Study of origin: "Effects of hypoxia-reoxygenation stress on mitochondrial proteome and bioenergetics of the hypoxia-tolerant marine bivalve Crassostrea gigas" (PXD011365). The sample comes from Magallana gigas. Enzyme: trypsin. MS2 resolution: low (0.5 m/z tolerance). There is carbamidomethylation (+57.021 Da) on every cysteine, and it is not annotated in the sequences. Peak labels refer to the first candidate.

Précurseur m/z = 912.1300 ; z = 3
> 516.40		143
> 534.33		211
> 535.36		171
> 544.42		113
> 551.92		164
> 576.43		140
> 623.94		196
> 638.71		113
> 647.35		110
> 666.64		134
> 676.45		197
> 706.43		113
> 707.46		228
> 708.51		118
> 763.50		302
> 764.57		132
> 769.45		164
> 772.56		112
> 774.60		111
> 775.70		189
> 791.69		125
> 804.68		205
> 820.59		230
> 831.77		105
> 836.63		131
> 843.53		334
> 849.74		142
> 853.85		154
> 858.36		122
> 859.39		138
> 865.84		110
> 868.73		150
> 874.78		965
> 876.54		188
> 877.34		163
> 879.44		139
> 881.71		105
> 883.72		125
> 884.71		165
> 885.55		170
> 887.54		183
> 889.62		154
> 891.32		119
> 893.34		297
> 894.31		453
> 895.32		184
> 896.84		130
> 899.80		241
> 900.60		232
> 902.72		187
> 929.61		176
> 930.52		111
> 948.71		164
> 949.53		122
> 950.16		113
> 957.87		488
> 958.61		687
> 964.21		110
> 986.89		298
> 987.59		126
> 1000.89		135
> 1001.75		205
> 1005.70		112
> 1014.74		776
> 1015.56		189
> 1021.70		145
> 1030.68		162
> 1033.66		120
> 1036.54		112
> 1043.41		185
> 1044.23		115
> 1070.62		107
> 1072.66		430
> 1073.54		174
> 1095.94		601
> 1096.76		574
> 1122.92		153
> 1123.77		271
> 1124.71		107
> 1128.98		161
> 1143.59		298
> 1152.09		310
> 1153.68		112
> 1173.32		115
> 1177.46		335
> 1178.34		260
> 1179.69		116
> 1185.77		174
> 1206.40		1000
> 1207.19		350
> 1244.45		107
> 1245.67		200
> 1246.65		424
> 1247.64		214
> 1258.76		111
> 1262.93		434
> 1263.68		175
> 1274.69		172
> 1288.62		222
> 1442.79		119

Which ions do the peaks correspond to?
706.43 → y(6)
843.53 → y(7)
1143.59 → y(10)
1442.79 → y(13)
772.56 → y(14)++
894.31 → y(17)++
929.61 → y(18)++
957.87 → y(19)++
1014.74 → y(20)++
1095.94 → y(21)++
1206.40 → y(23)++
1262.93 → y(24)++
874.78 → y(25)+++
544.42 → b(5)
707.46 → b(6)
820.59 → b(7)
948.71 → b(9)
889.62 → b(18)++
1185.77 → b(23)++
1021.70 → a(10)
1072.66 → y(9) or b(21)++
708.51 → b(6) iso1
949.53 → b(9) iso1

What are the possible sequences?
- LPIGYYIGATAATGELADNHDIISMK (0.99)